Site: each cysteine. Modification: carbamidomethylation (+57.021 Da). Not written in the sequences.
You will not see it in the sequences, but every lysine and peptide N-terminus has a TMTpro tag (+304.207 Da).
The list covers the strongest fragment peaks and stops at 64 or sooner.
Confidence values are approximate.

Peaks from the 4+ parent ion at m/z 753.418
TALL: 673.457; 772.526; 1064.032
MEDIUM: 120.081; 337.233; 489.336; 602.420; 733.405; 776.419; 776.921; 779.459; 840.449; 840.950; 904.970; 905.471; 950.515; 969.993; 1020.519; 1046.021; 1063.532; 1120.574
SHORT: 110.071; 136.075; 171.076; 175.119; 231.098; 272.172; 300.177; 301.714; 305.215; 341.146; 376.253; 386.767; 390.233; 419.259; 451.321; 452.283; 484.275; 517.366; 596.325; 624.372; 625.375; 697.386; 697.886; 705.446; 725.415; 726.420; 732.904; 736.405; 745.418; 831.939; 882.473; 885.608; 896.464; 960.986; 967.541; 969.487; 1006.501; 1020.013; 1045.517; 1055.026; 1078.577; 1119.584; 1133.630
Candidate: AIIAVLSTEEQSAGLQQPSGIGQRPR (99%)
Mods: only the fixed ones; Elemental formula: C123[13C]7H221N37[15N]2O42; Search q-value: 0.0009; Stretches of unproven order: G14-Q17, P18-R24
Identified fragments: 175.119 -> y1, 272.172 -> y2, 967.541 -> y9, 484.275 -> y9^2+, 697.386 -> y13^2+, 732.904 -> y14^2+, 776.419 -> y15^2+, 840.449 -> y16^2+, 904.970 -> y17^2+, 969.487 -> y18^2+, 1020.013 -> y19^2+, 1063.532 -> y20^2+, 376.253 -> b1, 489.336 -> b2, 602.420 -> b3, 673.457 -> b4, 772.526 -> b5, 885.608 -> b6, 596.325 -> y5-17, 950.515 -> y9-17, 1078.577 -> y10-17, 831.939 -> y16-17^2+, 896.464 -> y17-17^2+, 960.986 -> y18-17^2+, 1055.026 -> y20-17^2+, 231.098 -> int. TE, 305.215 -> whole tag, 697.886 -> y13^2+ isotope, 733.405 -> y14^2+ isotope, 776.921 -> y15^2+ isotope, 840.950 -> y16^2+ isotope, 905.471 -> y17^2+ isotope, 969.993 -> y18^2+ isotope, 1064.032 -> y20^2+ isotope

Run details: Origin (species): Homo sapiens. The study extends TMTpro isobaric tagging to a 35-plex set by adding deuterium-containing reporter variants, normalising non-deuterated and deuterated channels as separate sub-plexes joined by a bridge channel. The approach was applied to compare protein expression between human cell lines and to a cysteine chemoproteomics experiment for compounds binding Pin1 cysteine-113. The proteins were cleaved with trypsin. Precursor fragmentation: HCD.